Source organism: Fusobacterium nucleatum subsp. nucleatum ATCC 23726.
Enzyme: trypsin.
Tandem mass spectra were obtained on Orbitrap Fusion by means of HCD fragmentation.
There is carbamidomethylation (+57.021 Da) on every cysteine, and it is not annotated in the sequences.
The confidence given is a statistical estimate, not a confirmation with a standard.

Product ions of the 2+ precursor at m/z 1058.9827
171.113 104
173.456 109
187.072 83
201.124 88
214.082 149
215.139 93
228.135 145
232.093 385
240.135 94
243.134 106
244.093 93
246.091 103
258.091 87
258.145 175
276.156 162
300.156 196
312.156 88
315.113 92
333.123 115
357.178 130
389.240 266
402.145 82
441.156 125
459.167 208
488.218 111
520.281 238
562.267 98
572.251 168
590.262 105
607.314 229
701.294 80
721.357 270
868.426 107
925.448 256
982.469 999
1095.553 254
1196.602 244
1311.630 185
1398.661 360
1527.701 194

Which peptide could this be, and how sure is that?
  SGSMGGLESDTIGGFNSMLEK (prob. 99%)

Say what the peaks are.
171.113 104 internal-GL
173.456 109 none
187.072 83 none
201.124 88 none
214.082 149 b3-H2O
215.139 93 internal-TI
228.135 145 internal-GGL
232.093 385 b3
240.135 94 none
243.134 106 internal-LE
244.093 93 none
246.091 103 internal-MGG
258.091 87 none
258.145 175 y2-H2O
276.156 162 y2
300.156 196 internal-GLE
312.156 88 none
315.113 92 internal-NSM-H2O
333.123 115 internal-NSM
357.178 130 internal-GGLE
389.240 266 y3
402.145 82 b5-H2O
441.156 125 none
459.167 208 b6-H2O
488.218 111 none
520.281 238 y4
562.267 98 a7
572.251 168 b7-H2O
590.262 105 b7
607.314 229 y5
701.294 80 b8-H2O
721.357 270 y6
868.426 107 y7
925.448 256 y8
982.469 999 y9
1095.553 254 y10
1196.602 244 y11
1311.630 185 y12
1398.661 360 y13
1527.701 194 y14

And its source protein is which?
von Willebrand factor type A domain protein (HMPREF0397_0202, D5RAG7), residues 43 to 63.